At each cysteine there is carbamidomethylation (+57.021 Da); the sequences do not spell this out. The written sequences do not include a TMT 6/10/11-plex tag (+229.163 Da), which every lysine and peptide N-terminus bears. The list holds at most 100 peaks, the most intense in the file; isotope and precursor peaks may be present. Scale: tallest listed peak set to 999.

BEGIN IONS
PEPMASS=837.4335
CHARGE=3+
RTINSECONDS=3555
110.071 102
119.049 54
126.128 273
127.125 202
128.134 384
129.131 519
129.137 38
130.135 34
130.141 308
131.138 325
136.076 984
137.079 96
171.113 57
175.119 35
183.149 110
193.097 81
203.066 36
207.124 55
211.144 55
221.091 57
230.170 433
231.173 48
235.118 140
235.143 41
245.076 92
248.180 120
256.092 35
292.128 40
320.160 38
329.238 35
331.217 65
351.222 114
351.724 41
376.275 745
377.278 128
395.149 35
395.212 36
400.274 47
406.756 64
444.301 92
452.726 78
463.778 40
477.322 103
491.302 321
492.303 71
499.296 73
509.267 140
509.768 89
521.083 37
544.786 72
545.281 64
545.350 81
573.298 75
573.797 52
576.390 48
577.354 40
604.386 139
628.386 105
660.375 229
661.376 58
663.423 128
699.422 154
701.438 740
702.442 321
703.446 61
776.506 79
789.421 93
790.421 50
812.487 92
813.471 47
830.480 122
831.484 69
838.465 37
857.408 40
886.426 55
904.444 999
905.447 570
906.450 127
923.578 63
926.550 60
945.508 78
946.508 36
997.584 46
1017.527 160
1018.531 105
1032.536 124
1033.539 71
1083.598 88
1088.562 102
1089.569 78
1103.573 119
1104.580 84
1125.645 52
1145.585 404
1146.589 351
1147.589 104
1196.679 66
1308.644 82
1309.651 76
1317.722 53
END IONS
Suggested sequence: TLTDEDIAGYVASDEPLDK (firm, 99%)
Modifications: only the fixed ones | Molecular formula: C104[13C]8H178N22[15N]2O40 | Precursor mass error: -2.2 ppm | Intensity explained: 80% | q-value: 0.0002 | Observed mass: 2509.279 Da | Residues whose order the peaks leave open: none
Fragment matches:
376.275 y1
491.302 y2
604.386 y3
701.438 y4
351.222 y4 2+
830.480 y5
945.508 y6
1032.536 y7
1103.573 y8
331.217 b1
444.301 b2
545.350 b3
660.375 b4
789.421 b5
904.444 b6
1017.527 b7
1088.562 b8
1145.585 b9
1308.644 b10
886.426 b6-H2O
171.113 int VA
183.149 int PL-CO
193.097 int GY-CO
203.066 int SD
211.144 int PL
221.091 int GY
245.076 int DE
292.128 int AGY
320.160 int GYV
136.076 Imm-Y
230.170 intact tag
126.128 reporter
127.125 reporter
128.134 reporter
129.131 reporter
129.137 reporter
130.135 reporter
130.141 reporter
131.138 reporter
137.079 Imm-Y isotope
231.173 intact tag isotope
351.724 y4 2+ isotope
377.278 y1 isotope
492.303 y2 isotope
661.376 b4 isotope
702.442 y4 isotope
703.446 y4 2nd isotope
790.421 b5 isotope
831.484 y5 isotope
905.447 b6 isotope
906.450 b6 2nd isotope
946.508 y6 isotope
1018.531 b7 isotope
1033.539 y7 isotope
1089.569 b8 isotope
1104.580 y8 isotope
1146.589 b9 isotope
1147.589 b9 2nd isotope
1309.651 b10 isotope

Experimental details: Proteolysis was carried out with trypsin.